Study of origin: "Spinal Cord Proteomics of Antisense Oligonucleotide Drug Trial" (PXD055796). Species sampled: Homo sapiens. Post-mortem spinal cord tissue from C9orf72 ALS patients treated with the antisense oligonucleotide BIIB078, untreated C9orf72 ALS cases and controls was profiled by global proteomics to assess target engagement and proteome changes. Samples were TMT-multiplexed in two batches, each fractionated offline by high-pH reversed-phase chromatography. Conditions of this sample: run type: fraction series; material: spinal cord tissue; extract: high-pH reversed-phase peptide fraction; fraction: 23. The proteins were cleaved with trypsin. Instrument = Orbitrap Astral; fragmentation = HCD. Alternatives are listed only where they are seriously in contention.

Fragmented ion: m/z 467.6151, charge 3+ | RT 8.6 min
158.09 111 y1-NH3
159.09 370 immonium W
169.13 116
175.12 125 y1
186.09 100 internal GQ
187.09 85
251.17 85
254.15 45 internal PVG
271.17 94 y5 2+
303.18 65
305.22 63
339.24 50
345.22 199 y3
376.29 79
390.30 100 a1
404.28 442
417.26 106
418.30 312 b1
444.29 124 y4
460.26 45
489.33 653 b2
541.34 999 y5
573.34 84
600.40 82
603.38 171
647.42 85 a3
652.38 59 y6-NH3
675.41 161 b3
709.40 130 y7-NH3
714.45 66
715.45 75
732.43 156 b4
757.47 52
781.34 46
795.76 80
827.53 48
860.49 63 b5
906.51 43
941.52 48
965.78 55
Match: (+304.21)-LAWGQPVGLR - confident
Mods: a TMTpro tag on the N-terminus
Precursor mass error: -1.8 ppm
Explained intensity: 66%
Cleavages seen: 8 of 9
Protein match: Glutamine--tRNA ligase (QARS1, P47897)
Location: 630-639
Species: Homo sapiens
Measured neutral mass: 1399.823 Da
Residues whose order the peaks leave open: G8-L9